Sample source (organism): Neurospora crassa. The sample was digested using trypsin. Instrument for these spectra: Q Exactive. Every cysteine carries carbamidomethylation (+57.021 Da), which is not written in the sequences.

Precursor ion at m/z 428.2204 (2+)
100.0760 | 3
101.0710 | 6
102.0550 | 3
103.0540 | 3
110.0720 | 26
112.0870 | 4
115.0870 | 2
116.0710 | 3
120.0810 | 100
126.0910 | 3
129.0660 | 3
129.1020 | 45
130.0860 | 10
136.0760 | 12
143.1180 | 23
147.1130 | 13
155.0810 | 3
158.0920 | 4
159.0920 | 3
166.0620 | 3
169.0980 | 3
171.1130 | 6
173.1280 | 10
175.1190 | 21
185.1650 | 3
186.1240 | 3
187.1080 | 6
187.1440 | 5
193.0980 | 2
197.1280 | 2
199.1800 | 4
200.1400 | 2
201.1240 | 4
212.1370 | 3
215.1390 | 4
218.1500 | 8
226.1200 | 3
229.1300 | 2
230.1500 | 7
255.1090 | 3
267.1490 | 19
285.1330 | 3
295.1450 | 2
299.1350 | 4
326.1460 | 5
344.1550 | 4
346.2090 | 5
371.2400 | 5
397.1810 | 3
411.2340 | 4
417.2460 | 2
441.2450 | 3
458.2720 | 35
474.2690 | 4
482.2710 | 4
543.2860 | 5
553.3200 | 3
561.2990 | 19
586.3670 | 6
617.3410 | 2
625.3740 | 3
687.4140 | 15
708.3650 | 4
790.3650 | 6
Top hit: FFSGAGAAK, 0.99
Elemental formula: C40H58N10O11
Mass error: -2.8 ppm
Intensity explained: 45%
Bond coverage: 7 of 8
Species: Neurospora crassa
Precursor neutral mass: 854.426 Da
Peptide ends: one end was not made by the enzyme
Peaks accounted for: 147.1130 is y1; 218.1500 is y2; 346.2090 is y4; 417.2460 is y5; 474.2690 is y6; 561.2990 is y7; 708.3650 is y8; 295.1450 is b2; 129.1020 is y1-H2O; 130.0860 is y1-NH3; 200.1400 is y2-H2O; 201.1240 is y2-NH3; 543.2860 is y7-H2O; 267.1490 is a2; 120.0810 is immonium F